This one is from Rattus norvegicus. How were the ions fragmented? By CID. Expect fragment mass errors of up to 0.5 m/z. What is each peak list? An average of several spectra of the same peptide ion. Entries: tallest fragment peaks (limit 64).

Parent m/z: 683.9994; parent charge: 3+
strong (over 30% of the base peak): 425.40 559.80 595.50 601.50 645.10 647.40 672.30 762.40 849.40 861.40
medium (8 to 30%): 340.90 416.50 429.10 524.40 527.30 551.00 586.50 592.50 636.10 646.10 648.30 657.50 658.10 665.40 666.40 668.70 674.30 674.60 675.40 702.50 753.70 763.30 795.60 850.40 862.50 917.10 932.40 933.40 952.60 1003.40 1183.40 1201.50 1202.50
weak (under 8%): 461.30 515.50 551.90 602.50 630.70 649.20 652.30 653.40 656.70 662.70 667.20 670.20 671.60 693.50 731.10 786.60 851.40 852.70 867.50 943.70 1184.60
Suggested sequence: GREPSPPQPTAAVDGEDQAK, firm
Modified residues: none
Formula: C85H136N26O33
Intensity explained: 69%
Order not fixed by the main ion series: G1-S5, P9-T10, D17-Q18
Annotated peaks: 425.40 [b(8)++] | 461.30 [y(4)] | 524.40 [b(10)++] | 527.30 [b(5)] | 551.00 [b(11)-H2O++] | 559.80 [b(11)++] | 586.50 [b(12)-H2O++] | 595.50 [b(12)++] | 601.50 [y(12)++] | 645.10 [b(13)++] | 647.40 [y(6)] | 648.30 [y(6) isotope] | 665.40 [y(13)++] | 702.50 [b(14)++] | 731.10 [b(15)++] | 762.40 [y(7) or y(15)++] | 795.60 [b(16)++] | 849.40 [b(8)] | 850.40 [b(8) isotope] | 861.40 [y(8)] | 862.50 [y(8) isotope] | 917.10 [b(18)++] | 932.40 [y(9)] | 933.40 [y(9) isotope] | 952.60 [b(19)++] | 1003.40 [y(10)] | 1201.50 [y(12)] | 1202.50 [y(12) isotope]